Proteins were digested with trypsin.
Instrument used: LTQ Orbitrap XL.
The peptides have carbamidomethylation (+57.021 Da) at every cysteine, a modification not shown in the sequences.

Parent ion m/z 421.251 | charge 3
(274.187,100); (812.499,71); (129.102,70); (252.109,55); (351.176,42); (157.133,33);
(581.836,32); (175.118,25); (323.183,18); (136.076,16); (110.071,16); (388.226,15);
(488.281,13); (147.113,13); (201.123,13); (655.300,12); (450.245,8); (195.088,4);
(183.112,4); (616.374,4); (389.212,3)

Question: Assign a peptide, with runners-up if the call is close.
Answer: VGGHVPVKVDVR
Confidence in the match: very strong

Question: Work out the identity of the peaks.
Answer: 175.12: y1, 274.19: y2, 389.21: y3, 488.28: y4, 616.37: y5, 812.50: y7, 581.84: y11²⁺, 388.23: y11³⁺, 351.18: b4, 450.25: b5, 129.10: a2, 323.18: a4, 195.09: int. GH, 252.11: int. GGH, 110.07: immonium H